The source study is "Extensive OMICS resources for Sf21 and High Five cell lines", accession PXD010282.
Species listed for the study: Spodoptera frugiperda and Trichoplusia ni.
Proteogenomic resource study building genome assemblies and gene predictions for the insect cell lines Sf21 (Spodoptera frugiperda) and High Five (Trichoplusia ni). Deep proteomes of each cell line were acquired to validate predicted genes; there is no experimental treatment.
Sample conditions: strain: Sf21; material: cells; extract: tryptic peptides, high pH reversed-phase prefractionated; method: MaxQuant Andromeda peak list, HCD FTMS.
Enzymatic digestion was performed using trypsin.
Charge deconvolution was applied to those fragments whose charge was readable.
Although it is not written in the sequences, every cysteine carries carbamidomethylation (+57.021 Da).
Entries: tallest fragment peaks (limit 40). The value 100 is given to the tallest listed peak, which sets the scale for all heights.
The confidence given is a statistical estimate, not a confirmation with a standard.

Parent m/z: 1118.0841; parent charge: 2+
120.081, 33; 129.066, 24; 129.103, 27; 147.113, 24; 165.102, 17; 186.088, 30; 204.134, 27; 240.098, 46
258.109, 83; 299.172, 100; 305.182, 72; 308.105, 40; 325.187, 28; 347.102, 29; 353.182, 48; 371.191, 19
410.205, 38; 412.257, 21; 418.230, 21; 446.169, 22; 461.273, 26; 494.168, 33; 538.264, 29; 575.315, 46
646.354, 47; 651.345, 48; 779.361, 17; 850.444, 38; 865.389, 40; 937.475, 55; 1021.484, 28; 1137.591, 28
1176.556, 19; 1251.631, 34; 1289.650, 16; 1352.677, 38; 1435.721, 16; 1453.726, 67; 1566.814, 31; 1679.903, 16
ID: EQIGQLLTTNSLSGFANGVTGK
Match confidence: firm
Competing matches: none
Modified residues: none
Neutral mass: 2234.154 Da
Peak labels: 120.081 (F immonium), 129.103 (y_1-18), 147.113 (y_1), 186.088 (int GQ), 204.134 (y_2), 240.098 (b_2-18), 258.109 (b_2), 299.172 (int QIG), 305.182 (y_3), 353.182 (b_3-18), 371.191 (b_3), 410.205 (b_4-18), 412.257 (int IGQL), 461.273 (y_5), 538.264 (b_5-18), 575.315 (y_6), 646.354 (y_7), 651.345 (b_6-18), 850.444 (y_9), 937.475 (y_10), 1137.591 (y_12), 1251.631 (y_13), 1352.677 (y_14), 1435.721 (y_15-18), 1453.726 (y_15), 1566.814 (y_16), 1679.903 (y_17)